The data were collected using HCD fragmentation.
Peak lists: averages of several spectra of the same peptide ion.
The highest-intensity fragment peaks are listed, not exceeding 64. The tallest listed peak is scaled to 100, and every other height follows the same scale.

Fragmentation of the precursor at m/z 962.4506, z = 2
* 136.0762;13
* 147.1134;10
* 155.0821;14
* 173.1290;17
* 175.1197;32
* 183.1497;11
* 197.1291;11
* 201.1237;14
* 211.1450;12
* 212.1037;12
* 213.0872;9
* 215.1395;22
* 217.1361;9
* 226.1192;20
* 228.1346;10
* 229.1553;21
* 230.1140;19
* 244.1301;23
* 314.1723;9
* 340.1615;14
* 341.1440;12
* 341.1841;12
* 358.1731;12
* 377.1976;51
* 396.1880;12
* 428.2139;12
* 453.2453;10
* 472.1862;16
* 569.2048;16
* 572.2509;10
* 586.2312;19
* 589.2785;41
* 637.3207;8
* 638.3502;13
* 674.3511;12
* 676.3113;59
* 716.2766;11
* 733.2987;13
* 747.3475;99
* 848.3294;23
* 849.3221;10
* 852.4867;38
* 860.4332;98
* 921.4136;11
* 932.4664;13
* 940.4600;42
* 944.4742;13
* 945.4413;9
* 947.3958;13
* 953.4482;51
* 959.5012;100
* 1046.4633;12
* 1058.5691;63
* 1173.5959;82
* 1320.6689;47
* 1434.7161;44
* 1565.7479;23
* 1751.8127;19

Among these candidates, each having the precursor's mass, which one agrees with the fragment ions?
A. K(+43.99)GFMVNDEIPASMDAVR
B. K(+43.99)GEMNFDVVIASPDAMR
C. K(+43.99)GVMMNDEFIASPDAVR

Option B, K(+43.99)GEMNFDVVIASPDAMR. Matching b and y ions: 4 for A, 14 for B and 3 for C.

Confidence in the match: firm, 99%
Labelled peaks: 175.12 [y1+] | 212.10 [b2-H2O+] | 213.09 [b2-NH3+] | 230.11 [b2+] | 314.17 [internal-DVV] | 341.14 [b3-H2O+] | 377.20 [y3+] | 472.19 [b4-H2O+] | 572.25 [y5-NH3+] | 586.23 [b5-H2O+] | 589.28 [y5+] | 676.31 [y6+] | 733.30 [b6-H2O+] | 747.35 [y7+] | 848.33 [b7-H2O+] | 849.32 [b7-H2O+ 13C] | 860.43 [y8+] | 947.40 [b8-H2O+] | 953.45 [parent-H2O++] | 959.50 [y9+] | 1046.46 [b9-H2O+] | 1058.57 [y10+] | 1173.60 [y11+] | 1320.67 [y12+] | 1434.72 [y13+] | 1565.75 [y14+] | 1751.81 [y16+]